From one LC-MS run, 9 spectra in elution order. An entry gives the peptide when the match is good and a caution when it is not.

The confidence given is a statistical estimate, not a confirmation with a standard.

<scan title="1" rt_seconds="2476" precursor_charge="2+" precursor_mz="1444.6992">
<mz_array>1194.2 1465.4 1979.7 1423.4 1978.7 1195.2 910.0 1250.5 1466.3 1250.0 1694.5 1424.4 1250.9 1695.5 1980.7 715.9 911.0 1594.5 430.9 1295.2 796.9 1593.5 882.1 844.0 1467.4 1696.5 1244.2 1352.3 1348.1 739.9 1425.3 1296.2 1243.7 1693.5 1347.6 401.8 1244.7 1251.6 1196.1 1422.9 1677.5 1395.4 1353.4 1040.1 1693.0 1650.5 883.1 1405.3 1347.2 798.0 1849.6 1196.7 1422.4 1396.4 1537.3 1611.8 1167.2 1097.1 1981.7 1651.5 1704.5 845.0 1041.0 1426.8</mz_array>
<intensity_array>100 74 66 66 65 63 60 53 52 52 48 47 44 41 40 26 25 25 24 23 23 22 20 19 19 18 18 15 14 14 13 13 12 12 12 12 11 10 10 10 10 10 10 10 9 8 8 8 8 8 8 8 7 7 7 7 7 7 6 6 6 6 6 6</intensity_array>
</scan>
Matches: {"(+229.16)-GDP(+15.99)GPAGLP(+15.99)GSQGAP(+15.99)GTPGPVGAP(+15.99)GDAGQR": "tentative", "(+229.16)-GDP(+15.99)GPAGLP(+15.99)GSQGAP(+15.99)GTP(+15.99)GPVGAPGDAGQR": "doubtful"}
The doubt is over which residue is modified.
Ion assignments (top candidate):
m/z 430.9: y4
m/z 715.9: y7 +P(+15.99)GD
m/z 844.0: y9 +GA
m/z 1040.1: y11 +PV
m/z 1097.1: y12 +G
m/z 1194.2: y13 +P
m/z 1465.4: y16 +P(+15.99)GT
m/z 1978.7: y22
m/z 1244.2: y28++
m/z 401.8: b2 +(+229.16)-GD
m/z 739.9: b6
m/z 910.0: b8 +GL
m/z 1167.2: b11 +P(+15.99)GS
m/z 1423.4: b14 +QGA
m/z 1694.5: b17 +P(+15.99)GT
m/z 1704.5: y19-NH3
m/z 1405.3: b14-H2O
m/z 1677.5: b17-NH3
m/z 882.1: a8
m/z 1395.4: a14
m/z 796.9: b7 or y18++
m/z 1295.2: y14 or b12
m/z 1352.3: b13 or y15
m/z 1593.5: y18 or b16
m/z 845.0: y9 M+1
m/z 911.0: b8 M+1
m/z 1041.0: y11 M+1
m/z 1195.2: y13 M+1
m/z 1424.4: b14 M+1
m/z 1466.3: y16 M+1
m/z 1695.5: b17 M+1
m/z 1979.7: y22 M+1

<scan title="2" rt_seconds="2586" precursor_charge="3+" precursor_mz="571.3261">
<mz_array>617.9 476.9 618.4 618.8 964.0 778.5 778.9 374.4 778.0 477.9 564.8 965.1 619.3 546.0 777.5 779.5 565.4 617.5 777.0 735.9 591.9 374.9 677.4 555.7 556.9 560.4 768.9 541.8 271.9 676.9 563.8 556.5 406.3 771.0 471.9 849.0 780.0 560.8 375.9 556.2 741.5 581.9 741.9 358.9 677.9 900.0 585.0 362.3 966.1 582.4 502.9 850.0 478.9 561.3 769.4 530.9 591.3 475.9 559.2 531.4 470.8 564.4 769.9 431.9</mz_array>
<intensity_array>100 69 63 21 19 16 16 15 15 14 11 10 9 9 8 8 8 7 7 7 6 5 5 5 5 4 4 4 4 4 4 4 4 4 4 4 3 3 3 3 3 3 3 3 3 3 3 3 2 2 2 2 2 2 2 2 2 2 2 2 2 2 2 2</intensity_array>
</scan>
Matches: {"(+229.16)-EITYIN(+0.98)RDTK(+229.16)": "fairly confident"}
Mods: a TMT 6/10/11-plex tag on the N-terminus, deamidation on N6 and a TMT 6/10/11-plex tag on K10; Backbone bonds with an ion: 6 of 9; Protein's organism: Homo sapiens
Ion assignments:
m/z 476.9: y2 +TK(+229.16)
m/z 591.9: y3 +D
m/z 471.9: b2 +(+229.16)-EI
m/z 735.9: b4 +TY
m/z 849.0: b5 +I
m/z 964.0: b6 +N(+0.98)
m/z 617.9: b8++ +RD
m/z 374.4: y4++ or y7-H2O+++
m/z 564.8: precursor-H2O+++
m/z 477.9: y2 M+1
m/z 850.0: b5 M+1
m/z 965.1: b6 M+1

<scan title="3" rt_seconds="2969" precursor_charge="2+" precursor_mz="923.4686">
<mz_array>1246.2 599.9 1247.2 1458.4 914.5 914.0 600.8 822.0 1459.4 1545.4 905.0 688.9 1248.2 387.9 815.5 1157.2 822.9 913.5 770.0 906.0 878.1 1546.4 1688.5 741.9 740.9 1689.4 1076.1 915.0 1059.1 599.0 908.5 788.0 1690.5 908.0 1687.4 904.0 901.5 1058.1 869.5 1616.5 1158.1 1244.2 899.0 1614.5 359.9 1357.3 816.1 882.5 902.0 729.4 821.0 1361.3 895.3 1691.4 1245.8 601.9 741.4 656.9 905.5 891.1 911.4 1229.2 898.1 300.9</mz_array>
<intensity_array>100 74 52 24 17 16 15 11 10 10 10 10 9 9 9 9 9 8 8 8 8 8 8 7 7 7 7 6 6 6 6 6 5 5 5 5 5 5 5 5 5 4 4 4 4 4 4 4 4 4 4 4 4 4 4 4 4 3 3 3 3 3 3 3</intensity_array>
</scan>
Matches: {"(+229.16)-ASPDGLC(+57.02)QVSLQ(+0.98)QGR": "tentative", "(+229.16)-ASPDGLC(+57.02)QVSLQQ(+0.98)GR": "doubtful"}
The doubt is over which residue is modified.
Protein's organism: Homo sapiens
Ion assignments (top candidate):
m/z 688.9: y6
m/z 788.0: y7 +V
m/z 1076.1: y9 +C(+57.02)Q
m/z 1246.2: y11 +GL
m/z 1361.3: y12 +D
m/z 1458.4: y13 +P
m/z 1545.4: y14 +S
m/z 300.9: b1 +(+229.16)-A
m/z 387.9: b2 +S
m/z 599.9: b4 +PD
m/z 656.9: b5 +G
m/z 1157.2: b9
m/z 1244.2: b10 +S
m/z 1357.3: b11 +L
m/z 1614.5: b13 +Q(+0.98)Q
m/z 898.1: y8-H2O
m/z 899.0: y8-NH3
m/z 1059.1: y9-NH3
m/z 1229.2: y11-NH3
m/z 902.0: a7
m/z 914.0: precursor-H2O++
m/z 600.8: b4 M+1
m/z 1158.1: b9 M+1
m/z 1247.2: y11 M+1
m/z 1459.4: y13 M+1
m/z 1546.4: y14 M+1

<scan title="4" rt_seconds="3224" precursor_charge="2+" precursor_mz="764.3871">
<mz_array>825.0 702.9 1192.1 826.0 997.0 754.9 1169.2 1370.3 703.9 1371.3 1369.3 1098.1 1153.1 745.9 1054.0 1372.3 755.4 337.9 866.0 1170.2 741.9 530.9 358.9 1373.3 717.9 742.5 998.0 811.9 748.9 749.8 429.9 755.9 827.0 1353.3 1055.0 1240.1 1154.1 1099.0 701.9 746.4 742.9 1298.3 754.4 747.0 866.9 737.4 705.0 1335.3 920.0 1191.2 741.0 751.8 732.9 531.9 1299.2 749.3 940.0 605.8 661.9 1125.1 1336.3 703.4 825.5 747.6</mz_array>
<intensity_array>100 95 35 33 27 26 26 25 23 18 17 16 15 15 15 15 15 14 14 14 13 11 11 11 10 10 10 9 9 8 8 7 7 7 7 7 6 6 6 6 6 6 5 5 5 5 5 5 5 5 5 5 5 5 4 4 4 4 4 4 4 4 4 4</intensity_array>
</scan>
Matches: {"(+229.16)-Q(+0.98)ATGDYMGVSLR": "confident"}
Mods: a TMT 6/10/11-plex tag on the N-terminus and deamidation on Q1; Backbone bonds with an ion: 9 of 11; Protein's organism: Homo sapiens
Ion assignments:
m/z 661.9: y6
m/z 825.0: y7 +Y
m/z 940.0: y8 +D
m/z 1098.1: y10 +TG
m/z 1169.2: y11 +A
m/z 358.9: b1 +(+229.16)-Q(+0.98)
m/z 429.9: b2 +A
m/z 702.9: b5 +TGD
m/z 866.0: b6 +Y
m/z 1054.0: b8 +MG
m/z 1153.1: b9 +V
m/z 1240.1: b10 +S
m/z 1353.3: b11 +L
m/z 1335.3: b11-H2O
m/z 530.9: b3 or y5
m/z 997.0: b7 or y9
m/z 754.9: precursor-H2O++
m/z 866.9: b6 M+1
m/z 1055.0: b8 M+1
m/z 1099.0: y10 M+1
m/z 1154.1: b9 M+1
m/z 1170.2: y11 M+1

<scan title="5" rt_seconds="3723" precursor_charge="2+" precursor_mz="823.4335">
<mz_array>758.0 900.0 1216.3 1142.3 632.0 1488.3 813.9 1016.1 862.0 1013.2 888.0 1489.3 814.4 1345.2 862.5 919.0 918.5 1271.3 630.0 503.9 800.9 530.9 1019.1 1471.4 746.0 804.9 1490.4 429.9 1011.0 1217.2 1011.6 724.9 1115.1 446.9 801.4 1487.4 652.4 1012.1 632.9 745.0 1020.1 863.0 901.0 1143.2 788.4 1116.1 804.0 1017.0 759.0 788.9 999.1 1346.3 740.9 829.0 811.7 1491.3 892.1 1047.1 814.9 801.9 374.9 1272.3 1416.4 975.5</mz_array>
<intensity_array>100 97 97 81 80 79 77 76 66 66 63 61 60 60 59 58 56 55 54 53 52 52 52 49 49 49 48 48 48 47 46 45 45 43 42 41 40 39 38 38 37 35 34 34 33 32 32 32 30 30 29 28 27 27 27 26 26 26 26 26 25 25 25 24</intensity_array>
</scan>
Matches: {"(+229.16)-AETVQAALEEAQ(+0.98)R": "fairly confident"}
Mods: a TMT 6/10/11-plex tag on the N-terminus and deamidation on Q12; Backbone bonds with an ion: 11 of 12; Protein's organism: Homo sapiens
Ion assignments:
m/z 374.9: y3 +AQ(+0.98)R
m/z 503.9: y4 +E
m/z 746.0: y6 +LE
m/z 888.0: y8 +AA
m/z 1016.1: y9 +Q
m/z 1115.1: y10 +V
m/z 1216.3: y11 +T
m/z 1345.2: y12 +E
m/z 429.9: b2 +(+229.16)-AE
m/z 530.9: b3 +T
m/z 630.0: b4 +V
m/z 758.0: b5 +Q
m/z 829.0: b6 +A
m/z 900.0: b7 +A
m/z 1013.2: b8 +L
m/z 1142.3: b9 +E
m/z 1271.3: b10 +E
m/z 1471.4: b12 +AQ(+0.98)
m/z 999.1: y9-NH3
m/z 740.9: b5-NH3
m/z 814.4: precursor-H2O++
m/z 759.0: b5 M+1
m/z 901.0: b7 M+1
m/z 1017.0: y9 M+1
m/z 1116.1: y10 M+1
m/z 1143.2: b9 M+1
m/z 1217.2: y11 M+1
m/z 1272.3: b10 M+1
m/z 1346.3: y12 M+1

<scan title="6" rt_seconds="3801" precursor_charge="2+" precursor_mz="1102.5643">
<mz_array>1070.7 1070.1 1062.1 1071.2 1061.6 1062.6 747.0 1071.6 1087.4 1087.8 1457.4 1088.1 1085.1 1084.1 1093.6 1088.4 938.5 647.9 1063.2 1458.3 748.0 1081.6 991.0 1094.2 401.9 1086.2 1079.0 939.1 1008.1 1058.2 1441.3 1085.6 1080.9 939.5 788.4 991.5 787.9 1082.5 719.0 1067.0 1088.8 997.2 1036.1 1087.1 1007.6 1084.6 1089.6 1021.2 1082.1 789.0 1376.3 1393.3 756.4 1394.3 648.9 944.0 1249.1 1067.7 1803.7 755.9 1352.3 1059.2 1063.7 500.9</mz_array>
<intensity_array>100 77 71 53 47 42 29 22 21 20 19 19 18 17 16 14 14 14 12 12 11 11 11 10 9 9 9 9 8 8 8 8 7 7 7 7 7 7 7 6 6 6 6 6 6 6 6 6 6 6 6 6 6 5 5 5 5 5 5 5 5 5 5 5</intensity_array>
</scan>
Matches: {"(+229.16)-GDVFVPM(+15.99)ESRPDVVLQGN": "leaning", "(+229.16)-GDVFVP(+15.99)MESRPDVVLQGN": "doubtful"}
The doubt is over which residue is modified.
Protein's organism: Homo sapiens
Ion assignments (top candidate):
m/z 997.2: y9
m/z 1084.1: y10 +S
m/z 1457.4: y13 +PM(+15.99)E
m/z 401.9: b2 +(+229.16)-GD
m/z 500.9: b3 +V
m/z 647.9: b4 +F
m/z 747.0: b5 +V
m/z 991.0: b7 +PM(+15.99)
m/z 719.0: a5
m/z 1094.2: precursor-NH3++
m/z 648.9: b4 M+1
m/z 748.0: b5 M+1
m/z 1458.3: y13 M+1

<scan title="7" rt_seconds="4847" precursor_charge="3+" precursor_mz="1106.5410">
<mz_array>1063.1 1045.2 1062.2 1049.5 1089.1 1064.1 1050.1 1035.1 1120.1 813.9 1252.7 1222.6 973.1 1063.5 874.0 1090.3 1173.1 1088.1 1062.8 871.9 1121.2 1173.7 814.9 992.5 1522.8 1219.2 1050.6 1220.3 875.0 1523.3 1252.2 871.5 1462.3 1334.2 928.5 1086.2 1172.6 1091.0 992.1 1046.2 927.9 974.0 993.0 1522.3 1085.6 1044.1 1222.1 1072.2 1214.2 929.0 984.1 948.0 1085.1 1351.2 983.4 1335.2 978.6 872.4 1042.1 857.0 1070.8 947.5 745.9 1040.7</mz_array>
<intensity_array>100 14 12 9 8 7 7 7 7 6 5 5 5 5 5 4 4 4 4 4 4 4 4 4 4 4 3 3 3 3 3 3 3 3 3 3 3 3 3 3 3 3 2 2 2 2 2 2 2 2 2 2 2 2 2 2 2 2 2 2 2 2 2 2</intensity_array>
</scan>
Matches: {"(+229.16)-SVPGEDGIETHFDELQDVFVQQTQDVR": "confident"}
Mods: a TMT 6/10/11-plex tag on the N-terminus; Backbone bonds with an ion: 10 of 26; Protein's organism: Homo sapiens; Specificity: one end was not made by the enzyme
Ion assignments:
m/z 874.0: y7
m/z 973.1: y8 +V
m/z 1120.1: y9 +F
m/z 1219.2: y10 +V
m/z 1334.2: y11 +D
m/z 1462.3: y12 +Q
m/z 1252.2: y21++
m/z 813.9: b6
m/z 984.1: b8 +GI
m/z 1214.2: b10 +ET
m/z 1351.2: b11 +H
m/z 1049.5: b17++
m/z 814.9: b6 M+1
m/z 974.0: y8 M+1
m/z 1121.2: y9 M+1
m/z 1220.3: y10 M+1
m/z 1335.2: y11 M+1

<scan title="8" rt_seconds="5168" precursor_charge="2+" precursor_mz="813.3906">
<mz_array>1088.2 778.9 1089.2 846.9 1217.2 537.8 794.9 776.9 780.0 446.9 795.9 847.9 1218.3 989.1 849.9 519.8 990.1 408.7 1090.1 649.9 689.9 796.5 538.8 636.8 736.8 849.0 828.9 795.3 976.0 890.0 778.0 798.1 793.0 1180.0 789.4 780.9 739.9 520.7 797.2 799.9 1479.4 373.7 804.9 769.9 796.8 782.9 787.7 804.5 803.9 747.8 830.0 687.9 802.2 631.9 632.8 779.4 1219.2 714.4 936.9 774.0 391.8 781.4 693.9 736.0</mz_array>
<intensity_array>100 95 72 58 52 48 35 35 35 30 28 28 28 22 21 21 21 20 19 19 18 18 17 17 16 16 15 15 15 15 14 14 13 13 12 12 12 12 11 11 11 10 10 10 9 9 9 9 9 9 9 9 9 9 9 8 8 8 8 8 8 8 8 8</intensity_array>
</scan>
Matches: {"(+229.16)-SWFEPLVEDM(+15.99)Q": "fairly confident"}
Mods: a TMT 6/10/11-plex tag on the N-terminus and oxidation on M10; Backbone bonds with an ion: 6 of 10; Protein's organism: Homo sapiens; Specificity: one end was not made by the enzyme
Ion assignments:
m/z 408.7: y3 +DM(+15.99)Q
m/z 537.8: y4 +E
m/z 636.8: y5 +V
m/z 846.9: y7 +PL
m/z 976.0: y8 +E
m/z 649.9: b3 +(+229.16)-SWF
m/z 778.9: b4 +E
m/z 989.1: b6 +PL
m/z 1088.2: b7 +V
m/z 1217.2: b8 +E
m/z 1479.4: b10 +DM(+15.99)
m/z 519.8: y4-H2O
m/z 631.9: b3-H2O
m/z 538.8: y4 M+1
m/z 847.9: y7 M+1
m/z 1089.2: b7 M+1
m/z 1218.3: b8 M+1

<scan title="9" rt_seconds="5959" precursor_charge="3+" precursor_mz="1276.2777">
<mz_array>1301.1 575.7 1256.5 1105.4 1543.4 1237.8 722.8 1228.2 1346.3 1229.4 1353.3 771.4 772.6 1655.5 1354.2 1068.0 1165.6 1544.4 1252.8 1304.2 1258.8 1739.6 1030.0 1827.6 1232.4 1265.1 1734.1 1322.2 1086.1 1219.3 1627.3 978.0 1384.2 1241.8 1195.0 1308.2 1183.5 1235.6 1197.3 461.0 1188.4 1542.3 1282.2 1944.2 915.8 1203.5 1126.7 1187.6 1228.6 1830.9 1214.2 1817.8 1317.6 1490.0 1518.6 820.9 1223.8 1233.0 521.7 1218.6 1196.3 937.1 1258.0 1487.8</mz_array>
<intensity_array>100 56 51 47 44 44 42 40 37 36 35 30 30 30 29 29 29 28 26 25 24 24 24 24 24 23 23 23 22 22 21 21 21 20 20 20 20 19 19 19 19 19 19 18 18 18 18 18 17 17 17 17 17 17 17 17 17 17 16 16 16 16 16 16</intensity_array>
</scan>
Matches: {"(+229.16)-QADEDIQGTQN(+0.98)LLTSIESETAASEETLFNASQR": "doubtful", "(+229.16)-QADEDIQGTQNLLTSIESETAASEETLFN(+0.98)ASQR": "doubtful", "(+229.16)-Q(+0.98)ADEDIQGTQNLLTSIESETAASEETLFNASQR": "doubtful", "(+229.16)-QADEDIQ(+0.98)GTQNLLTSIESETAASEETLFNASQR": "doubtful"}
Ion assignments (top candidate):
m/z 575.7: y5
m/z 722.8: y6 +F
m/z 1195.0: y10
m/z 1256.5: y23++
m/z 1317.6: b23++
m/z 1265.1: b22-H2O++

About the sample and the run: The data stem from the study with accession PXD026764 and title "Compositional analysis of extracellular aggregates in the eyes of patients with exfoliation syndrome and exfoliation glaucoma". Derived from Homo sapiens. Lens capsule and aqueous humor from cataract surgery patients with exfoliation syndrome or exfoliation glaucoma were compared with cataract controls using TMT proteomics. The aim was to define the composition of exfoliation material and find biomarkers. The peptides result from digestion with trypsin. Instrument: Orbitrap Fusion; fragmentation: CID. The fragment scans are low resolution (about ±0.5 m/z).